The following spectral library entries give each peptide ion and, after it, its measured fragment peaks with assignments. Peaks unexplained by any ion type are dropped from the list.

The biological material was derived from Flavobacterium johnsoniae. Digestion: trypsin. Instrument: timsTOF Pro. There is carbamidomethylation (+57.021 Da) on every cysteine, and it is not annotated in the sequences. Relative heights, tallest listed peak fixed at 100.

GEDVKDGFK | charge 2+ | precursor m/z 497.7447
284.087 2 b3-H2O
294.181 2 y2
302.098 24 b3
351.203 14 y3
466.229 19 y4
594.322 33 y5
644.285 6 b6
693.394 33 y6
701.309 10 b7
790.409 2 y7-H2O
808.418 84 y7
830.368 2 b8-H2O
848.382 3 b8
994.484 100 p
Match confidence: 99%

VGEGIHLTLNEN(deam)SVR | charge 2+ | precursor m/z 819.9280
361.216 3 y3
476.250 2 y4
583.800 1 y10-NH3++
592.305 8 y10++
605.287 2 y5
719.333 1 y6
770.391 2 y14++
789.432 1 b8-H2O
933.472 12 y8
1046.543 4 y9
1353.715 4 y12
1638.848 100 p
Match confidence: 98%